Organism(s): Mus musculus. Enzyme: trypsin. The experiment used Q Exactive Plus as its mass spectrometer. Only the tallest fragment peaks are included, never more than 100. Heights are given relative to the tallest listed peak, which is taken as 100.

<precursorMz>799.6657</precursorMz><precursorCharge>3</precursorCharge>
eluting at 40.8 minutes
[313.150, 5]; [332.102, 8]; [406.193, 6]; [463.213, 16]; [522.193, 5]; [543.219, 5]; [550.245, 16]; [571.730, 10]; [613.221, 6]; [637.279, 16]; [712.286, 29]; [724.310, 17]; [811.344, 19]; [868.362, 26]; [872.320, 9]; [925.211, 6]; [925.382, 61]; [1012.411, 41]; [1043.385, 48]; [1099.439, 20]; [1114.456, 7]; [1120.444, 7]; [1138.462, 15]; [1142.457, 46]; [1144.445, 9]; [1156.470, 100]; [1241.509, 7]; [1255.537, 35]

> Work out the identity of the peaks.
[(406.193, "y4"), (463.213, "y5 +G"), (550.245, "y6 +S"), (637.279, "y7 +S"), (724.310, "y8 +S"), (811.344, "y9 +S"), (868.362, "y10 +G"), (925.382, "y11 +G"), (1012.411, "y12 +S"), (1099.439, "y13 +S"), (1156.470, "y14 +G"), (1255.537, "y15 +V"), (613.221, "b6"), (712.286, "b7 +V"), (872.320, "b8 +C(+57.02)"), (1043.385, "b10 +GN"), (522.193, "b10++"), (1142.457, "b11 +V"), (571.730, "b11++"), (1241.509, "b12 +V"), (1138.462, "y14-H2O"), (1114.456, "a11"), (332.102, "int(C(+57.02)GN)")]

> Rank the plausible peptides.
- GSDHTDVC(+57.02)GNVVGSSGGSSSSGGSDK	0.99

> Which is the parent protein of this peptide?
Leucine zipper putative tumor suppressor 3 (Lzts3, A2AHG0), residues 135 to 160.

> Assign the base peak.
The ion observed at m/z 1156.470 is y14. It represents the last 14 residues (GSSGGSSSSGGSDK), charge 1+.

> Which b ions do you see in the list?
b6, b7, b8, b10, b11 and b12.

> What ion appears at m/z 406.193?
m/z 406.193 is y4: the last 4 residues (GSDK), charge 1+.